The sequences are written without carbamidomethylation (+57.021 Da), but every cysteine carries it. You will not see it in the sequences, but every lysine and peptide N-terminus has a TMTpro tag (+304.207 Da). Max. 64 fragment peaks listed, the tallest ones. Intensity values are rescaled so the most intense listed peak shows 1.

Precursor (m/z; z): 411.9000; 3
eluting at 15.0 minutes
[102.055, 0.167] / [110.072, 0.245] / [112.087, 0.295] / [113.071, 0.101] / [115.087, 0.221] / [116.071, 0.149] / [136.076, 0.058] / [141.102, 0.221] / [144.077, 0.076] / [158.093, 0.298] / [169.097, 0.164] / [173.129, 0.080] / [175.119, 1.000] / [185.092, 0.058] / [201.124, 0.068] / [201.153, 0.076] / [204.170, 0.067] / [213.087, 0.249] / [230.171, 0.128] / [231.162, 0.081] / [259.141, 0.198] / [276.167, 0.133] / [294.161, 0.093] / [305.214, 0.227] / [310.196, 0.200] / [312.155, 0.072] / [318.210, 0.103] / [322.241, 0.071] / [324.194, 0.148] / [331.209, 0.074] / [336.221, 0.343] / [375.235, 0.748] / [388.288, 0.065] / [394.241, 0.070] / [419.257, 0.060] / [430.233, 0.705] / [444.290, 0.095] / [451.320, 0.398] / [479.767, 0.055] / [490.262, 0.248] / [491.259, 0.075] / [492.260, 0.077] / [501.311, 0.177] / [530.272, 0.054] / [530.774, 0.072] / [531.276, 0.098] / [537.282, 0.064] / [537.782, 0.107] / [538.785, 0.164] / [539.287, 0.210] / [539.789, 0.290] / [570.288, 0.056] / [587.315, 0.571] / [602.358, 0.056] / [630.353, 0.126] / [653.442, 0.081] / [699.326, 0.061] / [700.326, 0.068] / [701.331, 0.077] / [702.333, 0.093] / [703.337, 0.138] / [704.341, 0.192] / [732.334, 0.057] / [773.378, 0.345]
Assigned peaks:
| m/z | ion |
|---|---|
| 102.055 | E immonium |
| 112.087 | R-NH3 immonium |
| 158.093 | y1-NH3 |
| 173.129 | VT-CO internal |
| 175.119 | y1 |
| 185.092 | PD-CO internal |
| 201.124 | VT internal |
| 213.087 | PD internal |
| 231.162 | b1^2+ |
| 259.141 | y2-NH3 |
| 276.167 | y2 |
| 294.161 | y5^2+ |
| 305.214 | tag ion |
| 312.155 | PDV internal |
| 324.194 | b3^2+ |
| 375.235 | y3 |
| 430.233 | b5^2+ |
| 479.767 | b6^2+ |
| 490.262 | y4 |
| 501.311 | b2-NH3 |
| 570.288 | y5-NH3 |
| 587.315 | y5 |
| 630.353 | b3-NH3 |
| 699.326 | y6-NH3 |
| 773.378 | y7 |
Possible peptides: {"RGEPDVTR": "99%"}
Modifications: only the fixed ones | Elemental formula: C45[13C]7H89N15[15N]2O17 | Monoisotopic mass: 1232.6798 Da | Intensity explained: 56% | Bond coverage: 6 of 7 | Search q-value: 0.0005 | Precursor neutral mass: 1232.678 Da | Order not fixed by the main ion series: G2-E3

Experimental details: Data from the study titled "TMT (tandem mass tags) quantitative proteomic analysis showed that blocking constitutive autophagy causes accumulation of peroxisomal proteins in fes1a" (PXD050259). The sample derives from Arabidopsis thaliana. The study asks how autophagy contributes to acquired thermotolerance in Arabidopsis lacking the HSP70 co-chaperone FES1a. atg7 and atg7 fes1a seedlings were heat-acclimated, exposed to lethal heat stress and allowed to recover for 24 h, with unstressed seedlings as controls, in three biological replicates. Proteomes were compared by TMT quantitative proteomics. Recorded for this sample: material: seedlings; medium: MS solid medium. The protein sample was treated with trypsin for digestion. Fragmentation was carried out by HCD, with Q Exactive HF as the instrument.